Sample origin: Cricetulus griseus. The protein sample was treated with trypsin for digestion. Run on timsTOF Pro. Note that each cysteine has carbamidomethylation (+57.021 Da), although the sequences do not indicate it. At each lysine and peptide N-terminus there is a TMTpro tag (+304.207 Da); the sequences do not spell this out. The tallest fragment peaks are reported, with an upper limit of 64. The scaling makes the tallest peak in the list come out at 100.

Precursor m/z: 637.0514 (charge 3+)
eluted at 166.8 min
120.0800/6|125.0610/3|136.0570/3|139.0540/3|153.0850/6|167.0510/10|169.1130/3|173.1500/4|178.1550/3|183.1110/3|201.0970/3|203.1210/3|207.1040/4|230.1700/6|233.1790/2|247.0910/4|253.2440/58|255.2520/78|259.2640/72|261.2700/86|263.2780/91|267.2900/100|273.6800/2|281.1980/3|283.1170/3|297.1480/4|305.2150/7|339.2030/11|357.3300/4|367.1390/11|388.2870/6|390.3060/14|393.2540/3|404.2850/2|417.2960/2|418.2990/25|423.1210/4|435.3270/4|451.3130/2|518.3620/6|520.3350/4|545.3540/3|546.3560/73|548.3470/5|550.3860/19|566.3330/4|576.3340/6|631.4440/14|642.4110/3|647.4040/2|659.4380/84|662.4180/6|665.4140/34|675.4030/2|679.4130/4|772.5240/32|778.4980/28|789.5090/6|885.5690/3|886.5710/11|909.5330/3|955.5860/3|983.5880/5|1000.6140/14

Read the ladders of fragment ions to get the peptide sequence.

Precursor neutral mass is 1908.132 Da (m/z 637.0514, charge state 3+).

The y series goes from the C-terminus, and its starting value is water plus a proton (19.018):
y2 550.3860: +531.3682 = a gap that fits K(+304.21) + V (order open)
y3 665.4140: +115.0280 = D
y4 778.4980: +113.0840 = L/I
y5 909.5330: +131.0350 = M
MH+ - last y ion: 999.61 = a stretch of undetermined residues

The b ladder begins at 1.007 (a proton) and is read from the N-terminus:
b1 418.2990: +417.2917 = L/I with the terminal +304.21
b2 546.3560: +128.0570 = Q
b3 659.4380: +113.0820 = L/I
b4 772.5240: +113.0860 = L/I
b5 886.5710: +114.0470 = N
b6 1000.6140: +114.0430 = N

These steps get as far as LQLLNNMLD{531.3682}, leaving the gaps open. L stands for leucine or isoleucine, which have the same mass.

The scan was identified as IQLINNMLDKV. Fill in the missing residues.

K[+304.2071]V accounts for the 531.3682 gap (calc. 531.371).
Its calculated mass is 1908.136 Da, and the precursor gives 1908.132.

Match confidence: almost certain
Fragment matches: 305.22 [tag ion] | 390.31 [a1] | 418.30 [b1] | 518.36 [a2] | 546.36 [b2] | 550.39 [y2] | 631.44 [a3] | 642.41 [b3-17] | 647.40 [y3-18] | 659.44 [b3] | 665.41 [y3] | 772.52 [b4] | 778.50 [y4] | 886.57 [b5] | 909.53 [y5] | 983.59 [b6-17] | 1000.61 [b6]